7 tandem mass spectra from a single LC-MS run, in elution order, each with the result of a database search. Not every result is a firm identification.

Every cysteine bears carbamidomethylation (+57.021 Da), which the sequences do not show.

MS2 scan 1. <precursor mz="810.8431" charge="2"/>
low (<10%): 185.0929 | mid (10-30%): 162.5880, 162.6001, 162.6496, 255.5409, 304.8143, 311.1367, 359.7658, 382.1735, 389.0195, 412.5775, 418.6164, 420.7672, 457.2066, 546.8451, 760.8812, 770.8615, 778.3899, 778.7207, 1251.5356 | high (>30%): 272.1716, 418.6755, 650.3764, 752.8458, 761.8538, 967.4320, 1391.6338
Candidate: (ac)-AAGSAGVSGHNSGSS(ph)PR
How sure: 0.80
Other candidates: something unlisted (0.20)
Observed mass: 1619.672 Da
Annotation: 272.1716 = y2+ +PR, 185.0929 = b2+ +(ac)-AA, 457.2066 = b6+, 967.4320 = y10-H3PO4+, 311.1367 = b4-H2O+, 382.1735 = b5-H2O+, 1251.5356 = b15-H3PO4+, 761.8538 = precursor-H3PO4++

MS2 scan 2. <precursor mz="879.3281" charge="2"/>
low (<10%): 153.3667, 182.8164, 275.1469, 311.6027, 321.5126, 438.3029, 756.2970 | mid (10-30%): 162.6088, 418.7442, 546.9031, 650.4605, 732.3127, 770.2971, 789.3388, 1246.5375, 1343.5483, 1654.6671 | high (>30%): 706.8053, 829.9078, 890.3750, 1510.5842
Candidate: SCPS(ph)PMQTGGPNDDSK
How sure: 0.90
Molecular formula: C65H105N20O31PS2; Error: -1.0 ppm; Observed mass: 1756.642 Da
Annotation: 732.3127 = y7+, 789.3388 = y8+ +G, 890.3750 = y9+ +T, 1246.5375 = y12+ +PMQ, 1510.5842 = y14+ +PS(ph), 706.8053 = y14-H3PO4++, 770.2971 = b7-H3PO4+

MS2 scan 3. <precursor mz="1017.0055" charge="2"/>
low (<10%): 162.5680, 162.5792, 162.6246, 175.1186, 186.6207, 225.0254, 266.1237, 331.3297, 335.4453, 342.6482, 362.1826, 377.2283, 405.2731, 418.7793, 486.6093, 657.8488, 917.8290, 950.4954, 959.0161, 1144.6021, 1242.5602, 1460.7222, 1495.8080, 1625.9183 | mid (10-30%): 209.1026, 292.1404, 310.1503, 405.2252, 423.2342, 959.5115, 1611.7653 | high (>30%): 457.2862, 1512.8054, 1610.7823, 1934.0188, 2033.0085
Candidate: AHTLPATVSLTTESS(ph)PGKR
How sure: 0.65
Other candidates: AHTLPATVSLTTES(ph)SPGKR (0.05); AHTLPATVSLTT(ph)ESSPGKR (0.05); AHTLPATVSLT(ph)TESSPGKR (0.05); something unlisted (0.20)
Observed mass: 2031.996 Da
Annotation for the leading candidate: 175.1186 = y1+ +R, 457.2862 = y4+ +PGK, 1242.5602 = y11+, 1610.7823 = y15+, 209.1026 = b2+ +AH, 310.1503 = b3+ +T, 423.2342 = b4+ +L, 1144.6021 = y11-H3PO4+, 1512.8054 = y15-H3PO4+, 292.1404 = b3-H2O+, 405.2252 = b4-H2O+, 2033.0085 = precursor+

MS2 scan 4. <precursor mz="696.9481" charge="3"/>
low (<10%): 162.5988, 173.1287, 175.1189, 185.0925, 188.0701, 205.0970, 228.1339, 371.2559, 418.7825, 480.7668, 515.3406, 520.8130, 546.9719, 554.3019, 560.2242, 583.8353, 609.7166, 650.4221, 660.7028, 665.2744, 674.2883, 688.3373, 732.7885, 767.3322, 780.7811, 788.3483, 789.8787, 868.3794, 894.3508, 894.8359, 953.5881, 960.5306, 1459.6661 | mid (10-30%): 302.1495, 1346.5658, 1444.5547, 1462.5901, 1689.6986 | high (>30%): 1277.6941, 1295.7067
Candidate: LNPHREEDGS(ph)GGDLDDPW
How sure: 0.90
Molecular formula: C84H122N25O36P; Error: +0.1 ppm; Observed mass: 2087.822 Da
Annotation: 205.0970 = y1+ +W, 302.1495 = y2+ +P, 228.1339 = b2+ +LN, 665.2744 = b12++, 1444.5547 = b13+ +D, 894.3508 = b16++ +LDD, 1346.5658 = b13-H3PO4+, 1459.6661 = b14-H3PO4+, 1689.6986 = b16-H3PO4+

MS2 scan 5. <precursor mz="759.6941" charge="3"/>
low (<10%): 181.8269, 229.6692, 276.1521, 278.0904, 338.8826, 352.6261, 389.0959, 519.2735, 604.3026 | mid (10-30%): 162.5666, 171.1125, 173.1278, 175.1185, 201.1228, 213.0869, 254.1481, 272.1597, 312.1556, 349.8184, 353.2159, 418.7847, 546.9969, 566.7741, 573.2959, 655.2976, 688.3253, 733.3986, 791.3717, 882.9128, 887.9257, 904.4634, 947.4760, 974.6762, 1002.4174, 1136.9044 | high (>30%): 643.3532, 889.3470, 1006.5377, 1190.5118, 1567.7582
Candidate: AVTVT(ph)SAPSS(ph)PISSVTLKDEK
How sure: 0.35
Other candidates: AVTVTS(ph)APSS(ph)PISSVTLKDEK (0.30); AVTVTSAPS(ph)S(ph)PISSVTLKDEK (0.15); something unlisted (0.20)
Observed mass: 2276.060 Da
Annotation for the leading candidate: 276.1521 = y2+ +EK, 519.2735 = y4+ +KD, 733.3986 = y6+ +TL, 1006.5377 = y9+ +SSV, 1567.7582 = y14+, 171.1125 = b2+ +AV, 272.1597 = b3+ +T, 643.3532 = y12-H3PO4++, 254.1481 = b3-H2O+, 353.2159 = b4-H2O+

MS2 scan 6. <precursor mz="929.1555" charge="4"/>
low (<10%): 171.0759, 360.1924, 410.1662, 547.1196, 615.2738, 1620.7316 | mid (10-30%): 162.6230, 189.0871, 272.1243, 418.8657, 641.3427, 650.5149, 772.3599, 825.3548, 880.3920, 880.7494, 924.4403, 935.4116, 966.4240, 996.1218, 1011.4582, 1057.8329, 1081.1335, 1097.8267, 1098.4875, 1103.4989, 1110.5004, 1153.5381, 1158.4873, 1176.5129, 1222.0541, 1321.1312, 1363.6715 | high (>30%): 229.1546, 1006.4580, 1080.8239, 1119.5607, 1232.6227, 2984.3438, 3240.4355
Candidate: TSTSSWS(ph)EEPVHSNMDISTGHMILAYMEDHLK
How sure: 0.30
Other candidates: TSTSS(ph)WSEEPVHSNMDISTGHMILAYMEDHLK (0.20); TSTS(ph)SWSEEPVHSNMDISTGHMILAYMEDHLK (0.15); TST(ph)SSWSEEPVHSNMDISTGHMILAYMEDHLK (0.15); something unlisted (0.20)
Observed mass: 3712.593 Da
Annotation for the leading candidate: 772.3599 = y6+, 935.4116 = y7+ +Y, 1006.4580 = y8+ +A, 1119.5607 = y9+ +L, 1232.6227 = y10+ +I, 1363.6715 = y11+ +M, 1153.5381 = y20++, 1222.0541 = y21++ +H, 966.4240 = y25+++, 189.0871 = b2+ +TS, 171.0759 = b2-H2O+, 272.1243 = b3-H2O+

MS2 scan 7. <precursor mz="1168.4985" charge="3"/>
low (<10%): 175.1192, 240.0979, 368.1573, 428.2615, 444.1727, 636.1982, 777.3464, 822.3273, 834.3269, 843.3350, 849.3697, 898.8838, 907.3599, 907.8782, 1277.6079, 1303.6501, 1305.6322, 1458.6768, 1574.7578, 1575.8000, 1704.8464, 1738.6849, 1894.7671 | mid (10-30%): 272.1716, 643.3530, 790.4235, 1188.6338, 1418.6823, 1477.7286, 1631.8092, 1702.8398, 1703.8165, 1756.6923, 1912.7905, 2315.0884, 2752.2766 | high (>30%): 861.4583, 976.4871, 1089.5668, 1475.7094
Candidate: STS(ph)AGST(ph)PTHTPQDCLAGVGDDVLDAFSQGVPR
How sure: 0.15
Other candidates: S(ph)TSAGST(ph)PTHTPQDCLAGVGDDVLDAFSQGVPR (0.15); ST(ph)SAGST(ph)PTHTPQDCLAGVGDDVLDAFSQGVPR (0.10); S(ph)TS(ph)AGSTPTHTPQDCLAGVGDDVLDAFSQGVPR (0.05); something unlisted (0.55)
Observed mass: 3502.474 Da
Annotation for the leading candidate: 175.1192 = y1+ +R, 272.1716 = y2+ +P, 428.2615 = y4+ +GV, 643.3530 = y6+ +SQ, 790.4235 = y7+ +F, 861.4583 = y8+ +A, 976.4871 = y9+ +D, 1089.5668 = y10+ +L, 1188.6338 = y11+ +V, 1303.6501 = y12+ +D, 1418.6823 = y13+ +D, 1475.7094 = y14+ +G, 1574.7578 = y15+ +V, 1631.8092 = y16+ +G, 1702.8398 = y17+ +A, 1277.6079 = y24++, 2752.2766 = y26+ +PT, 1458.6768 = y14-NH3+

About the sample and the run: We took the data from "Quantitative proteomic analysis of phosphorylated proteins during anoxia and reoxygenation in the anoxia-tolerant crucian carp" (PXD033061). Biological source: Carassius carassius. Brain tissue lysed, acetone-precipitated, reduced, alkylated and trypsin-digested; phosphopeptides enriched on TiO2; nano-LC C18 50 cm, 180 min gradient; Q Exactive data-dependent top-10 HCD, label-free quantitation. Conditions of this sample: material: brain; extract: phosphopeptides (TiO2 enrichment). Cleaved with trypsin. Instrument = Q Exactive.